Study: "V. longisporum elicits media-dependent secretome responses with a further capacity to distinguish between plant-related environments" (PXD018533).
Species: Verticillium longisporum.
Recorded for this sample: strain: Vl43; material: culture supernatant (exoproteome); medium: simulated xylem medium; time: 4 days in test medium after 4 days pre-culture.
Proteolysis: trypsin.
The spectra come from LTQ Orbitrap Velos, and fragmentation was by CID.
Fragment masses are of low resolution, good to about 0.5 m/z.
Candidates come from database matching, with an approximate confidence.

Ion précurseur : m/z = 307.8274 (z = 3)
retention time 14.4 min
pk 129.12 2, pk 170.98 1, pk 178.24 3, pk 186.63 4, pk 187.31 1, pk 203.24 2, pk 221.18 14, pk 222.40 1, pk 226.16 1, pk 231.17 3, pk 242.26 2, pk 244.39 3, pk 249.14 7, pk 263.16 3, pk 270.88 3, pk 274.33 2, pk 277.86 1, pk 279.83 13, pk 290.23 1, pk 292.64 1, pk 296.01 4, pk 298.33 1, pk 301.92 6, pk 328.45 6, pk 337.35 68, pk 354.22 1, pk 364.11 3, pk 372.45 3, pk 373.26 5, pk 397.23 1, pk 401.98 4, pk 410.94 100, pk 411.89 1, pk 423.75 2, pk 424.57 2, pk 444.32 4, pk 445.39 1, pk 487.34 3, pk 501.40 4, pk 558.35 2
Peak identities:
m/z 221.18: a(2)
m/z 231.17: b(2)-H2O
m/z 249.14: b(2)
m/z 279.83: y(5)++
m/z 337.35: y(6)++
m/z 364.11: b(3)
m/z 410.94: y(7)++
m/z 487.34: y(4)
m/z 558.35: y(5)
Assignment: TFDADKPK
Match probability: 0.99
Modified residues: none
Calculated mass: 920.4603 Da
Precursor mass error: +0.0 ppm
Matched intensity: 73%